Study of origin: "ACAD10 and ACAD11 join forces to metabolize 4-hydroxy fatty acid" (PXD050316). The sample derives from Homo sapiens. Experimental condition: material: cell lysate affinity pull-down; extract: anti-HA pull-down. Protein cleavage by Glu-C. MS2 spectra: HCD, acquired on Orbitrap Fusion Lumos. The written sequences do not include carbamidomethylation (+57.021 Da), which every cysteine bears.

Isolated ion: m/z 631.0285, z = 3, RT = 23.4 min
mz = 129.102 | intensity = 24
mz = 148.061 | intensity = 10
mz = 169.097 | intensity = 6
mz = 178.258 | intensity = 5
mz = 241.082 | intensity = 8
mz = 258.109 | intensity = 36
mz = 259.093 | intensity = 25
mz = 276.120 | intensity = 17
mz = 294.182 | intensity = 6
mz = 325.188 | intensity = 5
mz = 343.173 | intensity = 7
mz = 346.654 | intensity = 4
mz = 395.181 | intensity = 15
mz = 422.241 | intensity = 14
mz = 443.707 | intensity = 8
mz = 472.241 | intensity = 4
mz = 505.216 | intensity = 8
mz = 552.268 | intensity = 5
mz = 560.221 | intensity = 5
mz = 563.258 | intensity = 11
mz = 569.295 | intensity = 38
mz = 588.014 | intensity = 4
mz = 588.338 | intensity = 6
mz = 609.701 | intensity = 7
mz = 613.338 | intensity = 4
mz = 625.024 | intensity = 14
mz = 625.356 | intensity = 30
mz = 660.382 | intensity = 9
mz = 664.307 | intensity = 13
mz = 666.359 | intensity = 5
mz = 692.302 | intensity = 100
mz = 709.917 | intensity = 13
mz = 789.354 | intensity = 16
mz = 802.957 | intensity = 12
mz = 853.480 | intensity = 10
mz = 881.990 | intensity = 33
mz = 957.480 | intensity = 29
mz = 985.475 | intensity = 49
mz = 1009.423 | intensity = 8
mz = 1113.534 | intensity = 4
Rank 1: KGTWVQLKRQPAPPRE (confidence 99%)
PTMs: none
Formula: C85H139N27O22
Precursor error: +2.6 ppm
Share of listed intensity explained: 22%
Bonds covered: 7 of 15
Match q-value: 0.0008
Source protein: Large ribosomal subunit protein eL21 (RPL21, P46778)
Protein positions: 122-137
Neutral mass: 1890.064 Da
Fragment assignments:
mz,ion
148.061,y1
169.097,b2-NH3
625.024,precursor-H2O+++
625.356,precursor-NH3+++
660.382,y11++
666.359,y6
709.917,y12++
802.957,y13++
853.480,y14++
881.990,y15++